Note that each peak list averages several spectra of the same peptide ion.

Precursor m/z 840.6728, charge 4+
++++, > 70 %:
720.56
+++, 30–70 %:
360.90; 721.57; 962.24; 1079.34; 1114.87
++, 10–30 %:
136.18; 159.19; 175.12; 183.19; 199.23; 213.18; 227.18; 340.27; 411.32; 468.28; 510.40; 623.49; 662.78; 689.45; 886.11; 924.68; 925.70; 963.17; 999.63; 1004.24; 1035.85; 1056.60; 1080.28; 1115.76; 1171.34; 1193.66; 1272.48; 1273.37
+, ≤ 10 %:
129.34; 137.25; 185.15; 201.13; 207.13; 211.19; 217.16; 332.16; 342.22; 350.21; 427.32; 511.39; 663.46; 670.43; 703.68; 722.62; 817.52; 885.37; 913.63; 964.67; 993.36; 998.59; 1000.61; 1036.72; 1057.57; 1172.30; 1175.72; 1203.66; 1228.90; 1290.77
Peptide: FSDPELQSDLASFPFRVTEGPDGFPLVHVR
Conf.: 0.99
Modified residues: none
Chemical formula: C154H227N39O46
Monoisotopic mass: 3358.6622 Da
Share of listed intensity explained: 61%
Bonds covered: 17 of 29
Residues whose order the peaks leave open: F1-D3, P4-L6, F15-E19, G20-D22, G23-F24, H28-V29
Fragment annotation:
175.12 → y1
207.13 → a2
217.16 → b2-H2O
332.16 → b3-H2O
350.21 → b3
360.90 → y6++
411.32 → y3
510.40 → y4
511.39 → y4 M+1
623.49 → y5
689.45 → b6
720.56 → y6
721.57 → y6 M+1
817.52 → b7
913.63 → y16++
924.68 → y8
925.70 → y8 M+1
962.24 → y17++
1035.85 → y18++
1079.34 → y19++
1114.87 → y20++
1171.34 → y21++
1175.72 → y11-H2O
1193.66 → y11
1203.66 → b11
1228.90 → y22++
1272.48 → y23++
1290.77 → b12

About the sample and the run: The specimen is from Zea mays. Fragmented using HCD. Fragments were measured at unit resolution, so match them within 0.5 m/z.